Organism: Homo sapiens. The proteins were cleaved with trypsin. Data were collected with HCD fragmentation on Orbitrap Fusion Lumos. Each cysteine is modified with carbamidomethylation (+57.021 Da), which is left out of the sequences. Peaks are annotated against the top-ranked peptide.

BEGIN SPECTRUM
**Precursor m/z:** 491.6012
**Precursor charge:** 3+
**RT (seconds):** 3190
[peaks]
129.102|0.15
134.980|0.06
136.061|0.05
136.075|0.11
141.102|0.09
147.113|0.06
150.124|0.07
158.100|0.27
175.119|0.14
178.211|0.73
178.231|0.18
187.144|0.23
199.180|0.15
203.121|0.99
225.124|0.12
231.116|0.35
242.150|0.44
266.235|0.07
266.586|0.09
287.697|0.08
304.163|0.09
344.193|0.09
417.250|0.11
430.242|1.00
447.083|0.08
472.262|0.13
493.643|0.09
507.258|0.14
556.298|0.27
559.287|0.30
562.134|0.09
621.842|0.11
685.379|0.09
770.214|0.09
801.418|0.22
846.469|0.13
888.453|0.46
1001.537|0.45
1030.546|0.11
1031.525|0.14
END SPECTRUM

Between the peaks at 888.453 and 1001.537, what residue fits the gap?
Here the gap is 113.084, a match for leucine or isoleucine (L/I) with its residue mass of 113.084.

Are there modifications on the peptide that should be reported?
Yes. What should be reported: a diglycine remnant of ubiquitin on K7.

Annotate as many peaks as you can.
y4 at 430.242, a2 at 203.121, y7 at 888.453, y8 at 1001.537, LQ internal at 242.150, b2 at 231.116, y5 at 559.287, y9-H2O++ at 556.298, y6 at 801.418, y1 at 175.119, b4 at 472.262, y10++ at 621.842

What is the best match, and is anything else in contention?
MVLQLSK(+114.04)EPSAR
ID confidence: confident

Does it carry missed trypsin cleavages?
Zero.

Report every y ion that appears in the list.
y1, y4, y5, y6, y7, y8 and y10.

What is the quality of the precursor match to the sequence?
Since the calculated m/z is 491.6012, the error works out to 0.0 ppm.